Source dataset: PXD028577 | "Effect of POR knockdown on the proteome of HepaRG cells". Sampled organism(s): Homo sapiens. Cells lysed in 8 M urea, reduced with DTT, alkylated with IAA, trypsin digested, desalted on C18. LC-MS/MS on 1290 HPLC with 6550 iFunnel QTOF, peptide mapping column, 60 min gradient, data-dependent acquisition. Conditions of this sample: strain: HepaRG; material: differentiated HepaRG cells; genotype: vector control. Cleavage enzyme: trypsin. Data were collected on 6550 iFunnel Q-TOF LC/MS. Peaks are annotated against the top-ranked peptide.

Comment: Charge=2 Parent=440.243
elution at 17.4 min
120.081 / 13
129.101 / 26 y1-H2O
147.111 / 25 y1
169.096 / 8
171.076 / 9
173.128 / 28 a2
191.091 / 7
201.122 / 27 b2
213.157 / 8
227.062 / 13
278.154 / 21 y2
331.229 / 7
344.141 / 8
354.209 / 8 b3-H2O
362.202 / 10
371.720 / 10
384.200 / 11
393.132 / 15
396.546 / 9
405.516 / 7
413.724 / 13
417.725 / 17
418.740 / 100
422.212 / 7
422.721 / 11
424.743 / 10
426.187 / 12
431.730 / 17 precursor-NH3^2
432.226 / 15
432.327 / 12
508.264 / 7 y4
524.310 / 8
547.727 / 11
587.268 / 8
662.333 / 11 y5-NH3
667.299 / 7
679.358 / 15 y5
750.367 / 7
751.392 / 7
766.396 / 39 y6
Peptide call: LSK(carb)MVMK
Confidence: 90%
Lower-ranked matches: none found
Molecular formula: C37H70N10O10S2 | Monoisotopic mass: 878.4718 Da | Bonds covered: 5 of 6 | Taxon: Homo sapiens | Stretches of unproven order: M4-V5